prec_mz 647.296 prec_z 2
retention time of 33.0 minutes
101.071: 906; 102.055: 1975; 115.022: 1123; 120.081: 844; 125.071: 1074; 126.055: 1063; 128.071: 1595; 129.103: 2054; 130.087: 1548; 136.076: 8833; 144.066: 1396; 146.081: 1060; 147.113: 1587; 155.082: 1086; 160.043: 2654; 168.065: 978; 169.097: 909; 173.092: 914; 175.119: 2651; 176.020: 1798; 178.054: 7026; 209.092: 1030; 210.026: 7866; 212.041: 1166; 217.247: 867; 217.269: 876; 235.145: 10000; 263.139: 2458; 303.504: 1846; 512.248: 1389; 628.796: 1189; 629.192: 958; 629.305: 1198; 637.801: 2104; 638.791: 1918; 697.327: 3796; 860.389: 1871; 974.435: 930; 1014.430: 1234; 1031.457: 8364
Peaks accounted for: a2 at 235.15, imm(Y) at 136.08, y9 at 1031.46, y6 at 697.33, y1 at 175.12, b2 at 263.14, precursor-NH3(2+) at 638.79, y7 at 860.39, y4 at 512.25, b9-H2O at 1014.43, y8 at 974.44, imm(Q) at 101.07
Hits:
  YVGNYGQYSSR: confident, 99%
Chemical formula: C57H80N16O19
Calculated monoisotopic mass: 1292.5786 Da
Bonds covered: 6 of 10
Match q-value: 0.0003
Observed mass: 1292.577 Da
Residues the ladder does not order: Y1-V2, G6-Q7, Y8-S10

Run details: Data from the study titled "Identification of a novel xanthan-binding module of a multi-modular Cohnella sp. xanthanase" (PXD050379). In terms of species, the sample is from Cohnella sp. Recorded for this sample: strain: 56 VKM B-36720; genome: JAZDQE000000000; material: culture supernatant (secretome); extract: in-gel tryptic digest. Digest: trypsin. Recorded with HCD fragmentation (instrument: Q Exactive HF).